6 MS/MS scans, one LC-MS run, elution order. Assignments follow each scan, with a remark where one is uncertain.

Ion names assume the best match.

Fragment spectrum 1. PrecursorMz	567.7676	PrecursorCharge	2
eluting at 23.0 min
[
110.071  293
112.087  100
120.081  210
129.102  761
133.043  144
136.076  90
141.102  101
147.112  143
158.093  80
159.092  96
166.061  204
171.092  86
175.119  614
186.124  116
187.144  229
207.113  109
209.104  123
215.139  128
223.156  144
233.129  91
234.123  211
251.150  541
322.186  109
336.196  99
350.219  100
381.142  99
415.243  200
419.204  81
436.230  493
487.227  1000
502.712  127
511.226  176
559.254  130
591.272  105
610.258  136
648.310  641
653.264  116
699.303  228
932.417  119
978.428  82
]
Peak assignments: [(175.119, "y1 +R"), (322.186, "y2 +F"), (436.230, "y3 +N"), (648.310, "y5 +PD"), (511.226, "y8^2 +HVD(na)"), (251.150, "b2 +LH"), (350.219, "b3 +V"), (487.227, "b4 +D(na)"), (699.303, "b6 +PD"), (158.093, "y1-NH3"), (419.204, "y3-NH3"), (502.712, "y8-NH3^2"), (223.156, "a2"), (559.254, "p-NH3^2"), (110.071, "immonium H"), (112.087, "immonium R-NH3"), (120.081, "immonium F")]
Candidate sequences:
- LHVDPDNFR + a sodium ion in place of a proton (+21.982 Da) (site open), very likely

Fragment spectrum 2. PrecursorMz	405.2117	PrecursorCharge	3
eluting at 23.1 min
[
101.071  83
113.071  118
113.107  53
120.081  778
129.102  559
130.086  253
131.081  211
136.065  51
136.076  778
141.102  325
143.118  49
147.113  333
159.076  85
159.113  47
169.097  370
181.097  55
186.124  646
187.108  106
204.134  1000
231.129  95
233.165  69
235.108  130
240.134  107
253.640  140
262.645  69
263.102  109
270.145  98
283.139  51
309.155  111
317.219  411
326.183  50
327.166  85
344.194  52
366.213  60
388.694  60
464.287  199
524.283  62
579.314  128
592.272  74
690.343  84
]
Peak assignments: [(147.113, "y1 +K"), (204.134, "y2 +G"), (317.219, "y3 +L"), (159.113, "y3^2"), (464.287, "y4 +F"), (579.314, "y5 +D"), (159.076, "b2 +GT"), (344.194, "b3 +K(cam)"), (129.102, "y1-H2O"), (130.086, "y1-NH3"), (186.124, "y2-H2O"), (187.108, "y2-NH3"), (690.343, "y6-NH3"), (326.183, "b3-H2O"), (327.166, "b3-NH3"), (309.155, "b5-H2O^2"), (131.081, "a2"), (235.108, "internal DF-CO"), (263.102, "internal DF"), (592.272, "internal K(cam)YQD"), (101.071, "immonium Q"), (120.081, "immonium F"), (136.076, "immonium Y")]
Candidate sequences:
- GTK(cam)YQDFLGK, likely
- (cam)-GTKYQDFLGK, long shot
Positional isomers that this scan does not fully resolve.

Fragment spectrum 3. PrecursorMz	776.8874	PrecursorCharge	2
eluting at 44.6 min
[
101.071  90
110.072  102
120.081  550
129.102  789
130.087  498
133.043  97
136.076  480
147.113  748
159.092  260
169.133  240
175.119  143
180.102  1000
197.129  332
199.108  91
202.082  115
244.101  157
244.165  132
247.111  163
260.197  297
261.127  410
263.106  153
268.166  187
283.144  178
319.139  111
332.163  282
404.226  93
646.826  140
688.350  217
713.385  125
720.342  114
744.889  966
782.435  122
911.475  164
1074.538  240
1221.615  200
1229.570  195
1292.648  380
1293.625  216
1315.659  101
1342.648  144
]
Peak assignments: [(147.113, "y1 +K"), (260.197, "y2 +I"), (911.475, "y8"), (1074.538, "y9 +Y"), (1221.615, "y10 +F"), (1292.648, "y11 +A"), (646.826, "y11^2"), (720.342, "y12^2 +M(ox)"), (261.127, "b2 +LM(ox)"), (332.163, "b3 +A"), (129.102, "y1-H2O"), (130.087, "y1-NH3"), (688.350, "y12-CH4SO^2"), (197.129, "b2-CH4SO"), (268.166, "b3-CH4SO"), (744.889, "p-CH4SO^2"), (101.071, "immonium Q"), (120.081, "immonium F"), (136.076, "immonium Y")]
Candidate sequences:
- LM(ox)AFYETISQAIK with a sodium ion in place of a proton (+21.982 Da) (unlocalised), very likely

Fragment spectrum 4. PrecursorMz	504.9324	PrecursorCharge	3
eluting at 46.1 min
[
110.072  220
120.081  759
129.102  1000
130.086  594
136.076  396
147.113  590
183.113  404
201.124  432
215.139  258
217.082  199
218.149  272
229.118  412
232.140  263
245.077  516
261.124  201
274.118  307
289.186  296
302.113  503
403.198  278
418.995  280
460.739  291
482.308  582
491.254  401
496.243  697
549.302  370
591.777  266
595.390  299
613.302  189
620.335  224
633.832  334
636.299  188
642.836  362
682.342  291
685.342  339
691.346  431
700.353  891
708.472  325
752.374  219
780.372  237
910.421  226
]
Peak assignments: [(147.113, "y1 +K"), (218.149, "y2 +A"), (289.186, "y3 +A"), (549.302, "y5 +PY"), (620.335, "y6 +A"), (642.836, "y12^2"), (700.353, "y13^2 +D"), (229.118, "b2 +ID"), (780.372, "b7"), (129.102, "y1-H2O"), (130.086, "y1-NH3"), (633.832, "y12-H2O^2"), (691.346, "y13-H2O^2"), (201.124, "a2"), (752.374, "a7"), (403.198, "internal APYA"), (136.076, "immonium Y")]
Candidate sequences:
- IDELSSLIAPYAAK, carrying a sodium ion in place of a proton (+21.982 Da) at an undetermined site, very likely

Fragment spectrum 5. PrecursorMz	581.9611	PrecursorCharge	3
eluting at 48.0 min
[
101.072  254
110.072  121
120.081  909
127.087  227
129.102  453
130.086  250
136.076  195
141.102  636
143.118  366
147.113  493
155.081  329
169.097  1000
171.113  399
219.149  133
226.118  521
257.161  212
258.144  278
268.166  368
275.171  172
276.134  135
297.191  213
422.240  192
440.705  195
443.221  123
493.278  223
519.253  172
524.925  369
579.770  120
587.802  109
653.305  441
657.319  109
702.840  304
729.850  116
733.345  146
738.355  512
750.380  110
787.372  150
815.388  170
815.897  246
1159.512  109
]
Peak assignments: [(147.113, "y1 +K"), (653.305, "y12^2"), (738.355, "y14^2 +GL"), (524.925, "y15^3 +P"), (171.113, "b2 +GL"), (268.166, "b3 +P"), (129.102, "y1-H2O"), (130.086, "y1-NH3"), (729.850, "y14-NH3^2"), (143.118, "a2"), (422.240, "internal PGLPG")]
Candidate sequences:
- GLPGLPGPC(cam)SC(cam)NSISVK selected as M+1, toss-up

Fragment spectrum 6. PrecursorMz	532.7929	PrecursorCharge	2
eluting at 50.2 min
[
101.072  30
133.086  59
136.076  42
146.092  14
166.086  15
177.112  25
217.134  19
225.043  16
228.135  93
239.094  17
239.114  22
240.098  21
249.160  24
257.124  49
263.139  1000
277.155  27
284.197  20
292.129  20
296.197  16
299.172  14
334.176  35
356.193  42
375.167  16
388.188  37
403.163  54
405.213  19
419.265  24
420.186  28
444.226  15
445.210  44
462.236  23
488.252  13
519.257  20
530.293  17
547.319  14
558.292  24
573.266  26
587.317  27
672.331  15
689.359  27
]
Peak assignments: [(166.086, "y1 +F"), (263.139, "y2 +P"), (228.135, "b2 +VQ"), (356.193, "b3 +Q"), (519.257, "b4 +Y"), (689.359, "b6 +LG"), (672.331, "b6-NH3"), (249.160, "internal YL-CO"), (257.124, "internal QQ"), (277.155, "internal YL"), (284.197, "internal LGI"), (292.129, "internal QY"), (334.176, "internal YLG"), (405.213, "internal QYL"), (420.186, "internal QQY"), (462.236, "internal QYLG"), (101.072, "immonium Q"), (136.076, "immonium Y")]
Candidate sequences:
- VQQYLGIPF, near certain

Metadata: Organism(s): Salmo salar. Recorded for this sample: material: blood serum. Digestion was done with trypsin. Instrument: Q Exactive, HCD.